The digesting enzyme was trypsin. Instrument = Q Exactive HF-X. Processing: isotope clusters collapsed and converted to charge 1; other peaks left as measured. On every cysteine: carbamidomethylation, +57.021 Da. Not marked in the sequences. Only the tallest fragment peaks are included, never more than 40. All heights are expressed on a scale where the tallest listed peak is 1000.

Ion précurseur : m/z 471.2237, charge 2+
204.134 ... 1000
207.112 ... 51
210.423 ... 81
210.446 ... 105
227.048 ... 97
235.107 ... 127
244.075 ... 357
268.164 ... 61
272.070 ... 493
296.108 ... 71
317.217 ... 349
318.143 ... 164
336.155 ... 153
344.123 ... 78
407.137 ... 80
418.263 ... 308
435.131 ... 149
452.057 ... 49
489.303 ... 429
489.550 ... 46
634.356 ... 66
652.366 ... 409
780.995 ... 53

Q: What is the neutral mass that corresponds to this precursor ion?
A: 940.433 Da, obtained as 2 × (m/z − 1.00728).

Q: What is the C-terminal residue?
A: Lysine, K.

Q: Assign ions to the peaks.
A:
y2: 204.134
YA-CO internal: 207.112
YA internal: 235.107
b2-H2O: 272.070
y3: 317.217
YAT-H2O internal: 318.143
YAT internal: 336.155
y4: 418.263
b3-H2O: 435.131
y5: 489.303
y6-H2O: 634.356
y6: 652.366

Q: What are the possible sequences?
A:
* ECYATIGK | 0.99

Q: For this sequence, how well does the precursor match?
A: That is an error of +0.5 ppm, since the calculated m/z is 471.2235.

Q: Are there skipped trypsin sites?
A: There are none.

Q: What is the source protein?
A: Large ribosomal subunit protein uL2 (rplB, B1XJT6, Picosynechococcus sp.), residues 187 to 194.